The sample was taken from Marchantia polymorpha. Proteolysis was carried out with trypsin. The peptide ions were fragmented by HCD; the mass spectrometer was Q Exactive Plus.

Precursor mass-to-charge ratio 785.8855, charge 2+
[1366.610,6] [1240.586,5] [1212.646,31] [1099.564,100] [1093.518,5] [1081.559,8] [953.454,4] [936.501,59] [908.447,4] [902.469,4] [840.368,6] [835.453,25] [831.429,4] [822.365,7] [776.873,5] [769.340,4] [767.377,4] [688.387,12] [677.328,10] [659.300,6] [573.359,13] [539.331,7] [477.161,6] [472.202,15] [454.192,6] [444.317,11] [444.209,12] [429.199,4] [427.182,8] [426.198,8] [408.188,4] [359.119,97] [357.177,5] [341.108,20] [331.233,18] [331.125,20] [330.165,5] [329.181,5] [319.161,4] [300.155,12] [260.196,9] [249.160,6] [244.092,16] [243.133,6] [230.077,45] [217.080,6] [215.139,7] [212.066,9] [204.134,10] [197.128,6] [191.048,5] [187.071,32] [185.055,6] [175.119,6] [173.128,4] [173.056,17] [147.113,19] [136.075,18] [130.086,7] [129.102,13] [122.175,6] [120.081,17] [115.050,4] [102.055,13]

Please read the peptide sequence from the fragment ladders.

For the precursor at m/z 785.8855 in charge state 2+, the neutral mass is 1569.756 Da.

Starting from water plus a proton (19.018), the y series reads from the C-terminus:
y1 147.113: +128.095 = K
y2 260.196: +113.083 = L/I
y3 331.233: +71.037 = A
y4 444.317: +113.084 = L/I
y5 573.359: +129.042 = E
y6 688.387: +115.028 = D
y7 835.453: +147.066 = F
y8 936.501: +101.048 = T
y9 1099.564: +163.063 = Y
y10 1212.646: +113.082 = L/I
Delta mass, final y ion to intact peptide (MH+): 358.12 = an unassigned stretch

Start at 1.007 (a proton) and follow the b series from the N-terminus:
b2 173.056: +172.049 = perhaps D + G (order unknown)
b3 230.077: +57.021 = G
b4 359.119: +129.042 = E
b5 472.202: +113.083 = L/I

So far the sequence reads [gap 172.049]GELYTFDELALK, with masses in place of the unread parts. I and L are not distinguished.

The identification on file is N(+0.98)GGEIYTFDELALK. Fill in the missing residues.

172.049: N(+0.98)G, 172.048 by calculation
Peptide mass: 1569.756 Da (calculated).

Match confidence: 0.98
Annotated peaks:
147.113: y(1)
260.196: y(2)
331.233: y(3)
444.317: y(4)
573.359: y(5)
688.387: y(6)
835.453: y(7)
936.501: y(8)
1099.564: y(9)
1212.646: y(10)
173.056: b(2)
230.077: b(3)
359.119: b(4)
472.202: b(5)
129.102: y(1)-H2O
130.086: y(1)-NH3
1081.559: y(9)-H2O
212.066: b(3)-H2O
341.108: b(4)-H2O
454.192: b(5)-H2O
331.125: a(4)
444.209: a(5)
776.873: parent-H2O(2+)
115.050: internal GG
187.071: internal GE
215.139: internal EI-CO
243.133: internal EI
244.092: internal GGE
300.155: internal GEI
357.177: internal GGEI
429.199: internal DELA
102.055: immonium E
120.081: immonium F
136.075: immonium Y